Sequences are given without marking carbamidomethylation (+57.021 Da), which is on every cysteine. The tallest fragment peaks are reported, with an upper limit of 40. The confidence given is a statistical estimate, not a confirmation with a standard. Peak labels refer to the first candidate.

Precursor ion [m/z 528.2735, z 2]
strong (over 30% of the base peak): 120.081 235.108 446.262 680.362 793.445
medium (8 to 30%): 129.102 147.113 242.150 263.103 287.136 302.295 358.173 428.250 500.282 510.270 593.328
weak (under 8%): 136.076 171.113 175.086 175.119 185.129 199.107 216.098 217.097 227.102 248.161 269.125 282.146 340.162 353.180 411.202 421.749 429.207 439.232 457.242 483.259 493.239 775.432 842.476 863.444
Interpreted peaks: a2 (235.108), y4 (680.362), y5 (793.445), imm. F (120.081), b2 (263.103), b3-H2O (358.173), imm. Y (136.076), y1 (175.119)
Likeliest peptide: DFLRYWR
Chance of being right: 0.55
Close rivals: none of these 0.45
Precursor neutral mass: 1054.532 Da

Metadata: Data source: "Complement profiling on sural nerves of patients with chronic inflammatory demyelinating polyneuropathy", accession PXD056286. Organism: Homo sapiens. Conditions of this sample: material: sural nerve. Peptides were produced with trypsin as the protease. Data were collected with HCD fragmentation on Q Exactive HF.